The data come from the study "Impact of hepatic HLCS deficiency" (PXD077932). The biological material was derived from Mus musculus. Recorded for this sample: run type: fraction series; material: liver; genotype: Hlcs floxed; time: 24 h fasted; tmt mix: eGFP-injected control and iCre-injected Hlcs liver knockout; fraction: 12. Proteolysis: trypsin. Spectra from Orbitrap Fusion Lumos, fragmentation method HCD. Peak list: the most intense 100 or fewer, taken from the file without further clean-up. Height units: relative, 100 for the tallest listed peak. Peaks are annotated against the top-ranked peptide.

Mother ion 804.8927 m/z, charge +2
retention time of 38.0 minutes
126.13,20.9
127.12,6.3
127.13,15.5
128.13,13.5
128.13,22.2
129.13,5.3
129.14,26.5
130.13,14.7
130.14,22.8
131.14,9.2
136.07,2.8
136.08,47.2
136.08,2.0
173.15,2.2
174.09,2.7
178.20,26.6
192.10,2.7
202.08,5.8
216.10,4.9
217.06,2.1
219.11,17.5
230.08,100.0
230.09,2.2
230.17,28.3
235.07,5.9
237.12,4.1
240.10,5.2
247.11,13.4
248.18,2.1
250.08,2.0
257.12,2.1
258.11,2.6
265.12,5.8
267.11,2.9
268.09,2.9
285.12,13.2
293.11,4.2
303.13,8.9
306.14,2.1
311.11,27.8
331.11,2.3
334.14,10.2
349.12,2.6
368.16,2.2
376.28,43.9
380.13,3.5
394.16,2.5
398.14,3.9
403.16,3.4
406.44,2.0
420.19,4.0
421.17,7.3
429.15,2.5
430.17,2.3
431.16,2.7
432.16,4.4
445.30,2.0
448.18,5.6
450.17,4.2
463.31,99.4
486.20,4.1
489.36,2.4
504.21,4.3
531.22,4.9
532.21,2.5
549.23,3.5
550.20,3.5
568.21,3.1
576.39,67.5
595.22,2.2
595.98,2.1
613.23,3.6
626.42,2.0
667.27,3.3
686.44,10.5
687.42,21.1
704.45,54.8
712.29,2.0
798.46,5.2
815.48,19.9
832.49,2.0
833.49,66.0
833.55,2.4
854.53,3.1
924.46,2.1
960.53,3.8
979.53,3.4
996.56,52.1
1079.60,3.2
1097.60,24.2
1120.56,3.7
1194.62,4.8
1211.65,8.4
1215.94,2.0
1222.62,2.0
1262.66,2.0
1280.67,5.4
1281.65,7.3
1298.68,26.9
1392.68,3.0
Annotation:
* 463.31 = y2
* 576.39 = y3
* 833.49 = y5
* 704.45 = y4
* 996.56 = y6
* 136.08 = imm. Y
* 376.28 = y1
* 230.17 = tag ion
* 311.11 = b2
* 1298.68 = y9
* 129.14 = reporter
* 1097.60 = y7
* 130.14 = reporter
* 128.13 = reporter
* 687.42 = y4-17
* 126.13 = reporter
* 815.48 = y5-18
* 127.13 = reporter
* 130.13 = reporter
* 128.13 = reporter
* 247.11 = b2-64
* 285.12 = internal-SNT-18
* 686.44 = y4-18
* 334.14 = b3-64
* 131.14 = reporter
* 303.13 = internal-SNT
* 1211.65 = y8
* 421.17 = internal-YEQ
* 1281.65 = y9-17
* 127.12 = reporter
* 235.07 = internal-M[+15.9949]S
* 265.12 = internal-TY
* 202.08 = internal-SN
* 448.18 = b4-64
* 1280.67 = y9-18
* 129.13 = reporter
* 240.10 = internal-EQ-18
* 216.10 = internal-NT
* 1194.62 = y8-17
* 450.17 = internal-M[+15.9949]SNT
* 293.11 = internal-YE
* 237.12 = internal-TY-28
* 398.14 = b3
* 613.23 = b5
* 549.23 = b5-64
* 380.13 = b3-18
* 979.53 = y6-17
* 403.16 = internal-YEQ-18
* 1079.60 = y7-18
* 349.12 = internal-M[+15.9949]SN
* 258.11 = internal-EQ
* 394.16 = internal-TYE
* 331.11 = internal-M[+15.9949]SN-18
* 595.22 = b5-18
* 217.06 = internal-M[+15.9949]S-18
* 712.29 = b6-64
* 445.30 = y2-18
Candidates, best first: {"YM[+15.9949]SNTYEQLSK[+229.1629]": "99%"}
Mods: oxidation on M2 and a TMT 6/10/11-plex tag on K11
Molecular formula: C67[13C]4H110N15[15N]O24S
Bonds covered: 9 of 10
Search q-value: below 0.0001
Source protein: Ubiquitin carboxyl-terminal hydrolase 4 (Usp4, P35123)
Protein positions: 187-197
Taxon: Mus musculus
Residues whose order the peaks leave open: Y1-M2